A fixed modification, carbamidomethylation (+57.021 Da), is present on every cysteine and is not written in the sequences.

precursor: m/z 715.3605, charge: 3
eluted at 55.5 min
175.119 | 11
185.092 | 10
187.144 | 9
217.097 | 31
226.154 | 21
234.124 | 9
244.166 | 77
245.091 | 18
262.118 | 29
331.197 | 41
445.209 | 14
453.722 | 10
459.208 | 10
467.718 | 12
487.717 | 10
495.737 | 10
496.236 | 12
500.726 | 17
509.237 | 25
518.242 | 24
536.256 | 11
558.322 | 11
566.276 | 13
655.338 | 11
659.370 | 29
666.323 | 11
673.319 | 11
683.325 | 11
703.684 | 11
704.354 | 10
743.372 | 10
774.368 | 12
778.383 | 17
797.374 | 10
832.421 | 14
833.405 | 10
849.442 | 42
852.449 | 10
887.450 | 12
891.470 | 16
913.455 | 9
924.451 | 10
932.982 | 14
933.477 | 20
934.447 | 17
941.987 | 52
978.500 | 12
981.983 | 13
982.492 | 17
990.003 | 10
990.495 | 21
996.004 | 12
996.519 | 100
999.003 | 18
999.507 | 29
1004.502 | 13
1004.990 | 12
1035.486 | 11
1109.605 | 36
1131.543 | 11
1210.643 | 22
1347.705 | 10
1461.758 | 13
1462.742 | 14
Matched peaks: 185.092 is int. SP, 226.154 is y(2)-H2O+, 234.124 is a(2)+, 244.166 is y(2)+, 245.091 is b(2)-NH3+, 262.118 is b(2)+, 331.197 is y(3)+, 459.208 is b(9)-NH3++, 467.718 is b(9)++, 509.237 is b(10)-H2O++, 518.242 is b(10)++, 558.322 is y(5)+, 566.276 is b(11)-NH3++, 659.370 is y(6)+, 683.325 is b(7)+, 797.374 is b(8)+, 832.421 is y(7)-NH3+, 849.442 is y(7)+, 913.455 is y(16)++, 932.982 is y(17)-H2O++, 933.477 is y(17)-NH3++, 941.987 is y(17)++, 978.500 is y(8)-H2O+, 990.003 is y(18)-H2O++, 990.495 is b(18)-H2O++, 996.519 is y(8)+, 999.003 is y(18)++, 999.507 is y(18)++ 13C, 1035.486 is b(10)+, 1109.605 is y(9)+, 1131.543 is b(11)-NH3+, 1210.643 is y(10)+, 1347.705 is y(11)+, 1461.758 is y(12)+
Proposed peptides:
  FNGGGHINHTIFW(+3.99)TNLSPK	0.90
Mods: oxidation to kynurenine on W13; Chemical formula: C98H142N28O27; Precursor mass error: -0.1 ppm; Matched intensity: 67%; Protein: Superoxide dismutase [Mn], mitochondrial (Sod2, P09671); Location: 90-108; Organism: Mus musculus; Stretches of unproven order: G4-I7, N15-L16, P18-K19

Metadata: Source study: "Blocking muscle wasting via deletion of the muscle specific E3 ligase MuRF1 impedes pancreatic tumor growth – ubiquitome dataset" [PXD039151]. The sample was prepared from Mus musculus. Recorded for this sample: material: tibialis anterior muscle (pooled); extract: diGly (K-ε-GG) ubiquitin remnant peptide enrichment. enzyme=trypsin. MS/MS on Orbitrap Fusion Lumos, fragmentation by HCD.